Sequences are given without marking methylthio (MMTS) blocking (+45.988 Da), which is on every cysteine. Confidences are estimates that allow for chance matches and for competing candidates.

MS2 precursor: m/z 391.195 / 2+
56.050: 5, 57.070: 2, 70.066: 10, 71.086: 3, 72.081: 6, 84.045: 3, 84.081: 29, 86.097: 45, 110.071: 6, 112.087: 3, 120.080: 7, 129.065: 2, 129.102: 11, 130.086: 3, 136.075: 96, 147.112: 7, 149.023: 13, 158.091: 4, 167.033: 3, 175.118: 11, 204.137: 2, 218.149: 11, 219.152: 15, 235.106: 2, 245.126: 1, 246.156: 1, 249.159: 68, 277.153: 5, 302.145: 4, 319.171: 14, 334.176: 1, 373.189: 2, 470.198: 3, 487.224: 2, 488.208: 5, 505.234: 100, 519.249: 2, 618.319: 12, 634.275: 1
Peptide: YIGEGSR, probability 99%
Share of listed intensity explained: 72% | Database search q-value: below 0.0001 | Source protein: 26S proteasome regulatory subunit 8 homolog (RPT6, Q01939) | Residues the ladder does not order: G5-S6
Annotation:
56.050: 5 [?], 57.070: 2 [?], 70.066: 10 [?], 71.086: 3 [?], 72.081: 6 [?], 84.045: 3 [Imm-E-H2O], 84.081: 29 [?], 86.097: 45 [Imm-L/I], 110.071: 6 [?], 112.087: 3 [Imm-R-NH3], 120.080: 7 [?], 129.065: 2 [?], 129.102: 11 [?], 130.086: 3 [?], 136.075: 96 [Imm-Y], 147.112: 7 [?], 149.023: 13 [?], 158.091: 4 [y1-NH3], 167.033: 3 [?], 175.118: 11 [y1], 204.137: 2 [?], 218.149: 11 [?], 219.152: 15 [?], 235.106: 2 [?], 245.126: 1 [y2-NH3], 246.156: 1 [?], 249.159: 68 [a2], 277.153: 5 [b2], 302.145: 4 [y3-NH3], 319.171: 14 [y3], 334.176: 1 [b3], 373.189: 2 [?], 470.198: 3 [?], 487.224: 2 [y5-H2O], 488.208: 5 [y5-NH3], 505.234: 100 [y5], 519.249: 2 [?], 618.319: 12 [y6], 634.275: 1 [?]

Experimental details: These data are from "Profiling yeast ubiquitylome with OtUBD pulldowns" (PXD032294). Species sampled: Saccharomyces cerevisiae. Sample conditions: material: whole cell lysate, affinity pulldown eluate; medium: YPD; time: mid-exponential phase. The protein sample was treated with trypsin for digestion. MS instrument: Q Exactive.